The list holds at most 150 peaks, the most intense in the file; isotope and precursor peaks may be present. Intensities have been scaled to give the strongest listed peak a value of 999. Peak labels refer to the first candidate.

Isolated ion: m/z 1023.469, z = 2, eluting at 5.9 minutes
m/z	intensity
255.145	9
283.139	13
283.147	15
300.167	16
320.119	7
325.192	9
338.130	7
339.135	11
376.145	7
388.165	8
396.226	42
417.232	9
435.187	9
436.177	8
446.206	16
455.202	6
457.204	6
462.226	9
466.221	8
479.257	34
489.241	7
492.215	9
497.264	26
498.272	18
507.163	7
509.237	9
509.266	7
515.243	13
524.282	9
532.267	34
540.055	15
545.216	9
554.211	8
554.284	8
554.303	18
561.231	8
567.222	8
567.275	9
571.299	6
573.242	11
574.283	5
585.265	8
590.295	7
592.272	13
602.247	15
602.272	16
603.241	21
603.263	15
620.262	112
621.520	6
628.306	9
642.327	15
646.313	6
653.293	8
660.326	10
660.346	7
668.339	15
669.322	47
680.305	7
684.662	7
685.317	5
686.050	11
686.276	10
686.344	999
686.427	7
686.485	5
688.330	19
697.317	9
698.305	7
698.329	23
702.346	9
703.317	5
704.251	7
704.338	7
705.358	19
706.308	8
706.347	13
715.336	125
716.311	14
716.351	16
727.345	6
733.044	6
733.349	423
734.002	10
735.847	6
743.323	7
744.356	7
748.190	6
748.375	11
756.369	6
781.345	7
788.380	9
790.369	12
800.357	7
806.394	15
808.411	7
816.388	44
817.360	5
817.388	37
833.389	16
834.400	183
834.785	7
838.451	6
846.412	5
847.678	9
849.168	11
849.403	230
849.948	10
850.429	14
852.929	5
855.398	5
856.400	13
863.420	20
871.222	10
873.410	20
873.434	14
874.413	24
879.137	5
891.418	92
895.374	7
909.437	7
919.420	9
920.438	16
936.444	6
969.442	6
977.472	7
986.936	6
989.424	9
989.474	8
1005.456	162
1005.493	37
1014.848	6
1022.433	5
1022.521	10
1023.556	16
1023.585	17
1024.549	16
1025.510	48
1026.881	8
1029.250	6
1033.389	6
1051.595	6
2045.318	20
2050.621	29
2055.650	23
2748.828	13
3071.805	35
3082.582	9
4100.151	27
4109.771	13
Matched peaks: 781.345 y7, 338.130 b3, 435.187 b4, 492.215 b5, 620.262 b6, 733.349 b7, 834.400 b8, 891.418 b9, 1005.456 b10, 320.119 b3-H2O, 602.247 b6-H2O, 603.241 b6-NH3, 715.336 b7-H2O, 716.311 b7-NH3, 816.388 b8-H2O, 817.360 b8-NH3, 873.410 b9-H2O, 592.272 a6, 705.358 a7, 863.420 a9, 977.472 a10, 283.139 PGQ internal, 396.226 PGQI internal, 817.388 b8-H2O M+1
Suggested sequence: SSYPGQITGNM[Oxidation]IC[Carbamidomethyl]VGFLEG (90%)
Modified residues: oxidation on M11 and carbamidomethylation on C13; Calculated mass: 2044.9234 Da; Bonds covered: 9 of 18; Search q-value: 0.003; Protein: Trypsin (P00761); Residues: 158-176; Protein's organism: Sus scrofa; Observed mass: 2044.923 Da; Termini: one end was not made by the enzyme; Order not fixed by the main ion series: S1-Y3, M11-I12, C13-G19

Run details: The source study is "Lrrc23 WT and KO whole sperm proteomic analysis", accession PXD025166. The biological material was derived from Mus musculus. Experimental condition: material: sperm; genotype: Lrrc23 knockout; extract: urea lysate, trypsin digest. Protease for the digest: trypsin. Spectra from timsTOF Pro.